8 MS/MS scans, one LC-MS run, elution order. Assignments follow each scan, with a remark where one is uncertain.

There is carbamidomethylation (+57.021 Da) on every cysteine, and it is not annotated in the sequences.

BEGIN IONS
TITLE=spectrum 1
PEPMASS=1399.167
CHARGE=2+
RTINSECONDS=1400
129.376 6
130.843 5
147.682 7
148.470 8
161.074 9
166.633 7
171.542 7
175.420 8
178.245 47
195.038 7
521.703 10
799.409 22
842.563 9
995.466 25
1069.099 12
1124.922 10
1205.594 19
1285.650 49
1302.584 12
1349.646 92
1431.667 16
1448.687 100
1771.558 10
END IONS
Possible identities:
- M[+15.9949]ITVLWRCESGSFAM[+15.9949]QNLRFYR [0.60]
Explained peaks: 1448.687 is y(11)+, 1349.646 is b(11)+, 1205.594 is b(9)+, 1431.667 is y(11)-NH3+

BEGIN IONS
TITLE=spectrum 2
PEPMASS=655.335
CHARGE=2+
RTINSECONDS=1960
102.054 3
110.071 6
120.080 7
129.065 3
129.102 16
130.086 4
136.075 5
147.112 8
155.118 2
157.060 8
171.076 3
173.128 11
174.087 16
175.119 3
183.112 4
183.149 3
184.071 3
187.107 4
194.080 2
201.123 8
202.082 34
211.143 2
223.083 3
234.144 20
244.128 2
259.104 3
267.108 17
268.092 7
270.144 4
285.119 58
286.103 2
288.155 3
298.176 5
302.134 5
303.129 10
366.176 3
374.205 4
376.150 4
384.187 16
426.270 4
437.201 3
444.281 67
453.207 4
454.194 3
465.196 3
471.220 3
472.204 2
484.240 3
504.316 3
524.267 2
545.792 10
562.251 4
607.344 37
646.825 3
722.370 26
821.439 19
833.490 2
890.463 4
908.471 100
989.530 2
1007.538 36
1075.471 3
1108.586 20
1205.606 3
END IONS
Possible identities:
- NSTVSVDYPISK [0.99]
Chemical formula: C57H92N14O21
Explained intensity: 85%
Cleavages seen: 9 of 11
Organism: Prevotella intermedia
Explained peaks: 908.471 is y(8)+, 444.281 is y(4)+, 285.119 is b(3)-H2O+, 607.344 is y(5)+, 1007.538 is y(9)+, 202.082 is b(2)+, 722.370 is y(6)+, 1108.586 is y(10)+, 234.144 is y(2)+, 821.439 is y(7)+, 384.187 is b(4)-H2O+, 129.102 is y(1)-H2O+, 174.087 is a(2)+, 173.128 is TV-CO internal, 545.792 is y(10)-H2O++, 303.129 is b(3)+, 147.112 is y(1)+, 201.123 is TV internal, 298.176 is PIS internal, 302.134 is SVD internal, 136.075 is Y immonium, 270.144 is STV-H2O internal, 890.463 is y(8)-H2O+, 187.107 is VS internal, 374.205 is YPI internal, 130.086 is y(1)-NH3+, 426.270 is y(4)-H2O+, 376.150 is DYP internal, 183.112 is TV-H2O internal, 465.196 is SVDY internal, 184.071 is b(2)-H2O+, 646.825 is precursor-NH3++, 471.220 is b(5)-H2O+, 183.149 is PI-CO internal, 288.155 is STV internal, 472.204 is b(5)-NH3+, 989.530 is y(9)-H2O+, 211.143 is PI internal, 286.103 is b(3)-NH3+

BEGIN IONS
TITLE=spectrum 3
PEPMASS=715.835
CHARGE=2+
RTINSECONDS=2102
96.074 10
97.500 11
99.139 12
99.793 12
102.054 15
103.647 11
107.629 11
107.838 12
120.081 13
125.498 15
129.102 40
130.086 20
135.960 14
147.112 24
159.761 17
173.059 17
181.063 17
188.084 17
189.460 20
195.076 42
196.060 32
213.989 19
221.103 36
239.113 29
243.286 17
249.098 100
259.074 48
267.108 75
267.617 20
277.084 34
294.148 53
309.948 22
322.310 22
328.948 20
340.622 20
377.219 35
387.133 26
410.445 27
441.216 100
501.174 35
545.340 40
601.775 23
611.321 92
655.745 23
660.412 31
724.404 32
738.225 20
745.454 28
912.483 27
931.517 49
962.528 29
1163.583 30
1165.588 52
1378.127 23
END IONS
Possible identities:
- EM[+15.9949]QNSTIGIFM[+15.9949]K [0.99]
Chemical formula: C60H99N15O21S2
Explained intensity: 38%
Cleavages seen: 7 of 11
Explained peaks: 441.216 is y(3)+, 611.321 is y(5)+, 294.148 is y(2)+, 259.074 is b(2)-H2O+, 129.102 is y(1)-H2O+, 377.219 is y(3)-CH4SO+, 501.174 is b(4)-H2O+, 277.084 is b(2)+, 724.404 is y(6)+, 962.528 is y(9)-CH4SO+, 912.483 is y(8)+, 387.133 is b(3)-H2O+, 147.112 is y(1)+, 130.086 is y(1)-NH3+, 102.054 is a(1)+, 120.081 is F immonium

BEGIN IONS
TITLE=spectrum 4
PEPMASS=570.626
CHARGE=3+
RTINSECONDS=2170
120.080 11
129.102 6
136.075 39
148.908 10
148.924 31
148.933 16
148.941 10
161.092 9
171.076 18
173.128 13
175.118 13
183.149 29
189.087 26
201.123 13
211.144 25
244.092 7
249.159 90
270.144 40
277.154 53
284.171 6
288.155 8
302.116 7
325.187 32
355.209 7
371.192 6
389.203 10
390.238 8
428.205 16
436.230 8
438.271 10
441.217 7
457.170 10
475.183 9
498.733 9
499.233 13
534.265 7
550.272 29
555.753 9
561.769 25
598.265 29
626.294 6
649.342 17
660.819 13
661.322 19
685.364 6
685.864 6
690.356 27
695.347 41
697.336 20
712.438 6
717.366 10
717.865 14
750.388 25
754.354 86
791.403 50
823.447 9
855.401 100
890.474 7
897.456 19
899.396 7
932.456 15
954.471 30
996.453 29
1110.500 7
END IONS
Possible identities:
- YILPINPGM[+15.9949]PQDAHK [0.99]
Chemical formula: C77H120N20O22S
Explained intensity: 35%
Cleavages seen: 8 of 14
Explained peaks: 249.159 is a(2)+, 277.154 is b(2)+, 695.347 is y(6)+, 136.075 is Y immonium, 325.187 is PIN internal, 996.453 is y(9)+, 661.322 is y(12)++ iso1, 932.456 is y(9)-CH4SO+, 717.865 is y(13)++ iso1, 660.819 is y(12)++, 438.271 is LPIN internal, 717.366 is y(13)++, 555.753 is y(10)++, 498.733 is y(9)++, 390.238 is b(3)+, 1110.500 is y(10)+, 302.116 is PGM[+15.9949] internal, 355.209 is y(3)+, 899.396 is y(8)+, 129.102 is y(1)-H2O+, 685.864 is y(13)-CH4SO++ iso1, 626.294 is PINPGM[+15.9949] internal, 284.171 is y(2)+, 685.364 is y(13)-CH4SO++
Probable co-eluting peptide: QDFTVNFNR, 2+, precursor 570.77. Ions: 175.118 is y(1)+, 244.092 is b(2)+, 436.230 is y(3)+, 550.272 is y(4)+, 649.342 is y(5)+, 750.388 is y(6)+, 897.456 is y(7)+

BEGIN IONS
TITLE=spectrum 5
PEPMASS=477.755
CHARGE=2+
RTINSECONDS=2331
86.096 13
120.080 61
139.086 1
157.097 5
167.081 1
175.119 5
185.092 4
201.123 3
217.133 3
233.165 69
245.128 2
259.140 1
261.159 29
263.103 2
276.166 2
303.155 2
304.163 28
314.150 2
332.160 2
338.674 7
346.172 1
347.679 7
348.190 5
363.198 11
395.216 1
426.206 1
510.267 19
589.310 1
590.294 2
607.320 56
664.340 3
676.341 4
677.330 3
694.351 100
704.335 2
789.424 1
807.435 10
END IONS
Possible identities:
- FLSPFSTR [0.99]
Chemical formula: C45H67N11O12
Explained intensity: 98%
Cleavages seen: 7 of 7
Explained peaks: 694.351 is y(6)+, 233.165 is a(2)+, 120.080 is F immonium, 607.320 is y(5)+, 261.159 is b(2)+, 304.163 is y(5)++, 510.267 is y(4)+, 86.096 is L/I immonium, 363.198 is y(3)+, 807.435 is y(7)+, 338.674 is y(6)-H2O++, 347.679 is y(6)++, 157.097 is SP-CO internal, 348.190 is b(3)+, 175.119 is y(1)+, 676.341 is y(6)-H2O+, 185.092 is SP internal, 201.123 is LS internal, 677.330 is y(6)-NH3+, 217.133 is PF-CO internal, 590.294 is y(5)-NH3+, 314.150 is SPF-H2O internal, 332.160 is SPF internal, 245.128 is PF internal, 276.166 is y(2)+, 789.424 is y(7)-H2O+, 346.172 is y(3)-NH3+, 395.216 is y(7)-H2O++, 589.310 is y(5)-H2O+, 259.140 is y(2)-NH3+, 167.081 is SP-H2O internal

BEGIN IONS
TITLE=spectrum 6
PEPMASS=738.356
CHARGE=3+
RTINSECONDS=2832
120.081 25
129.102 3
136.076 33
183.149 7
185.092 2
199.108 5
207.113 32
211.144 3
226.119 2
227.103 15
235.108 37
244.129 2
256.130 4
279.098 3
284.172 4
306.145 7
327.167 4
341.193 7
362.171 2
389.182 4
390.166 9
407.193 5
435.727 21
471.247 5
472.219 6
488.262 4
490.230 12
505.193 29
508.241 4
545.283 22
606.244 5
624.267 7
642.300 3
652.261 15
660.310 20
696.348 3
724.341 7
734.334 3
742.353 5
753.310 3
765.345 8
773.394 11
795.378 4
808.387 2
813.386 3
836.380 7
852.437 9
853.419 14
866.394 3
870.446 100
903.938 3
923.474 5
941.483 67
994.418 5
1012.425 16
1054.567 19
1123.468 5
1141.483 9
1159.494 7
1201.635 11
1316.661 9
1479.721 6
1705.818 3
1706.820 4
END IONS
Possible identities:
- YAATTPEYDFIAPIDGFGHK [0.99]
Chemical formula: C104H145N23O31
Explained intensity: 90%
Cleavages seen: 16 of 19
Explained peaks: 870.446 is y(8)+, 941.483 is y(9)+, 235.108 is b(2)+, 136.076 is Y immonium, 207.113 is a(2)+, 505.193 is PEYD internal, 120.081 is F immonium, 545.283 is y(5)+, 435.727 is y(8)++, 660.310 is y(6)+, 1054.567 is y(10)+, 1012.425 is b(9)+, 227.103 is PE internal, 652.261 is PEYDF internal, 853.419 is y(15)++, 490.230 is b(5)-H2O+, 1201.635 is y(11)+, 773.394 is y(7)+, 1316.661 is y(12)+, 852.437 is y(8)-H2O+, 390.166 is PEY internal, 1141.483 is b(10)-H2O+, 765.345 is PEYDFI internal, 183.149 is PI-CO internal, 306.145 is b(3)+, 341.193 is y(3)+, 1159.494 is b(10)+, 1479.721 is y(13)+, 923.474 is y(9)-H2O+, 471.247 is y(9)++, 994.418 is b(9)-H2O+, 407.193 is b(4)+, 199.108 is TP internal, 508.241 is b(5)+, 1706.820 is y(15)+ iso1, 284.172 is y(2)+, 389.182 is b(4)-H2O+, 488.262 is y(4)+, 1705.818 is y(15)+, 642.300 is y(6)-H2O+, 734.334 is b(7)+, 211.144 is PI internal, 903.938 is y(16)++, 279.098 is YD internal, 129.102 is y(1)-H2O+, 226.119 is AAT-H2O internal, 244.129 is AAT internal

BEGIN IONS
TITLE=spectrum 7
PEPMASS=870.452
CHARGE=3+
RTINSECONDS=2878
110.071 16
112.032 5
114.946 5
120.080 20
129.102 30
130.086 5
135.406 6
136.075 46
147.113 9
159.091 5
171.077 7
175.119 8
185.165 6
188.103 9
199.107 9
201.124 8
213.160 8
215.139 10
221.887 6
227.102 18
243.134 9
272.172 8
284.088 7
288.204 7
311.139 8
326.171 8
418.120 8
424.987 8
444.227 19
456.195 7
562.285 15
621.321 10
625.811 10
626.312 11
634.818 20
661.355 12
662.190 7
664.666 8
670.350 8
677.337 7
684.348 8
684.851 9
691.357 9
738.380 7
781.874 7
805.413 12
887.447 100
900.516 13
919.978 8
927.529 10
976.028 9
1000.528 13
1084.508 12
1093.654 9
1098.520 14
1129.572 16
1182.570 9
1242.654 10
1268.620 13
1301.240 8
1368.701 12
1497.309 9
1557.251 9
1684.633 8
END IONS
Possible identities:
- EGDFVHKGDVLAVLEIPEVSAQEK [0.90]
Chemical formula: C116H185N29O39
Explained intensity: 57%
Cleavages seen: 9 of 23
Explained peaks: 887.447 is y(8)+, 129.102 is y(1)-H2O+, 634.818 is b(12)++, 120.080 is F immonium, 444.227 is y(8)++, 227.102 is PE internal, 110.071 is H immonium, 1129.572 is y(10)+, 562.285 is y(5)+, 1268.620 is b(12)+, 1000.528 is y(9)+, 805.413 is b(15)++, 661.355 is y(6)+, 1084.508 is b(10)+, 626.312 is b(12)-H2O++ iso1, 1242.654 is y(11)+, 625.811 is b(12)-H2O++, 215.139 is LE-CO internal, 243.134 is LE internal, 147.113 is y(1)+, 684.851 is b(13)++ iso1, 199.107 is PE-CO internal, 684.348 is b(13)++, 213.160 is VL internal, 326.171 is PEV internal, 284.088 is b(3)-H2O+, 185.165 is VL-CO internal, 130.086 is y(1)-NH3+

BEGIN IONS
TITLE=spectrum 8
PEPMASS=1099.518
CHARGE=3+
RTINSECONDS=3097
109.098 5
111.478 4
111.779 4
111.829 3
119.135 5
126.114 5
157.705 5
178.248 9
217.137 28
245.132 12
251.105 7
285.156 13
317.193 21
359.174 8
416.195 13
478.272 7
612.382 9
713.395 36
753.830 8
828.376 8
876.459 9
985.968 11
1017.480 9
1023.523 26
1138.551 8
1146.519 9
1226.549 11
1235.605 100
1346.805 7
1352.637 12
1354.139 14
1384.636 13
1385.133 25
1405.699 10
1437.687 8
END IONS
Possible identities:
- MINGIGLFCHEFSHTM[+15.9949]GLPDFYPIADAAR [0.90]
Chemical formula: C148H218N38O42S3
Explained intensity: 69%
Cleavages seen: 11 of 28
Explained peaks: 1235.605 is y(11)+, 713.395 is y(7)+, 217.137 is a(2)+, 1023.523 is y(9)+, 1385.133 is y(24)++ iso1, 317.193 is y(3)+, 285.156 is ING internal, 416.195 is b(4)+, 1384.636 is y(24)++, 1352.637 is y(24)-CH4SO++, 245.132 is b(2)+, 1405.699 is y(13)+, 876.459 is y(8)+, 359.174 is b(3)+, 1138.551 is y(10)+

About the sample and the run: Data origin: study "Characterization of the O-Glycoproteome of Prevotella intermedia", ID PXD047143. Taxon: Prevotella intermedia ATCC 25611 = DSM 20706. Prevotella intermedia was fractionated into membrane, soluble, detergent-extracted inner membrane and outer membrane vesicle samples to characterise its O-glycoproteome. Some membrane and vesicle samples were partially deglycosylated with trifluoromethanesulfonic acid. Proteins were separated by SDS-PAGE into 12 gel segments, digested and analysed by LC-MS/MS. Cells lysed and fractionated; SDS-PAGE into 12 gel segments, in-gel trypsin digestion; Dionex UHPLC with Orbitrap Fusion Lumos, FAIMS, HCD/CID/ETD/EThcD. Experimental condition: strain: ATCC 25611. The protease here was trypsin. The instrument in this experiment was Orbitrap Fusion Lumos.